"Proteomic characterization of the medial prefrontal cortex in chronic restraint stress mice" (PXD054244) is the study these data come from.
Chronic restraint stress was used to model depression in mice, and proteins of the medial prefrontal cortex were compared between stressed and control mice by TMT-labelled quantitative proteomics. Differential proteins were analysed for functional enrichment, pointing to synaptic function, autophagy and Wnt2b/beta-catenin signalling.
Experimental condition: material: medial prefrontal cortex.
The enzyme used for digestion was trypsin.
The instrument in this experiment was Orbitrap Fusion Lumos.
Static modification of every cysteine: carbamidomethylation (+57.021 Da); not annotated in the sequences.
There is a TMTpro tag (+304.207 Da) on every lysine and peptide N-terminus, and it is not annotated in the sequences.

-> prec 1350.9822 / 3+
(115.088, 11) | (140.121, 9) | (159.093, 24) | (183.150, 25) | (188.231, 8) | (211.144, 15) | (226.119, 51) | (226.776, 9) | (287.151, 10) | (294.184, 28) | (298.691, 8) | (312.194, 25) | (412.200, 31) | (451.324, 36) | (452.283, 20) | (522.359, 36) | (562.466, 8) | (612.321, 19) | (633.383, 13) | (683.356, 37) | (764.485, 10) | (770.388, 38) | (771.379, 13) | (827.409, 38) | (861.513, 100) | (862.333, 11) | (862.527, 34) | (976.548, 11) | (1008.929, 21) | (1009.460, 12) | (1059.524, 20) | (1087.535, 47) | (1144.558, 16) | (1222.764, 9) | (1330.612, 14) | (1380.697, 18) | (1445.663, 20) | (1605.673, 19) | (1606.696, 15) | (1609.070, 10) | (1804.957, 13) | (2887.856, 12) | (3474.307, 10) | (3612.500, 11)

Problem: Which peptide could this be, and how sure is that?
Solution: FCASGPYGGEDCPQWMVPITISTSEDPNQAK
Estimated probability: 0.99
Next best: none in contention

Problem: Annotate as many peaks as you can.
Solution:
* 159.093 = immonium W
* 183.150 = int PI-28
* 211.144 = int PI
* 226.119 = int PQ
* 294.184 = int PIT-18
* 312.194 = int PIT
* 412.200 = int PQW
* 451.324 = y1
* 452.283 = b1
* 522.359 = y2
* 612.321 = b2
* 633.383 = y3-17
* 683.356 = b3
* 770.388 = b4
* 827.409 = b5
* 861.513 = y5
* 976.548 = y6
* 1087.535 = b7
* 1144.558 = b8
* 1330.612 = b10
* 1380.697 = y10
* 1445.663 = y23-17^2
* 1605.673 = b12
* 1804.957 = y14

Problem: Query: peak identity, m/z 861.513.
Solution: Ion y5 is the peak at m/z 861.513: the last 5 residues (PNQAK), charge 1+.

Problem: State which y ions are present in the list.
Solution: y1, y2, y5, y6, y10 and y14.

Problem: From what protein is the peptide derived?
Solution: Puromycin-sensitive aminopeptidase (Npepps, Q11011), residues 527 to 557.